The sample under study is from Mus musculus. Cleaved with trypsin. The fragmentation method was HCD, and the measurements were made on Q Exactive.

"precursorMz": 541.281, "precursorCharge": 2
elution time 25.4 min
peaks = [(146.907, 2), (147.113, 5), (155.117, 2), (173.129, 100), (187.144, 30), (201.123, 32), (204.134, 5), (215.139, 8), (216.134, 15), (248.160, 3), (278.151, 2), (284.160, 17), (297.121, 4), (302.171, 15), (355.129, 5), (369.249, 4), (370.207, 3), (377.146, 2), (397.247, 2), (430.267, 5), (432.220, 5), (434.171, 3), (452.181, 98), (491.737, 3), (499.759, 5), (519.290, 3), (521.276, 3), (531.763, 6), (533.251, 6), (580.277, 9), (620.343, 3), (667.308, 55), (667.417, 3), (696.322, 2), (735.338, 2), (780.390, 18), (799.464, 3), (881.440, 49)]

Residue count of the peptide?
Its length is 10 residues.

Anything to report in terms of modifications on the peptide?
Yes. Mods: trioxidation on C8.

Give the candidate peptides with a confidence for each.
TVTISKPC[Trioxidation]GK, probability 90%

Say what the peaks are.
147.113 -> y1 | 173.129 -> a2 | 187.144 -> int TI-CO | 201.123 -> b2 | 204.134 -> y2 | 215.139 -> int TI | 216.134 -> int SK | 284.160 -> b3-H2O | 302.171 -> b3 | 355.129 -> y3 | 377.146 -> int KPC[Trioxidation] | 397.247 -> b4-H2O | 430.267 -> int TISK | 432.220 -> y8-H2O^2 | 434.171 -> y4-H2O | 452.181 -> y4 | 580.277 -> y5 | 667.308 -> y6 | 780.390 -> y7 | 881.440 -> y8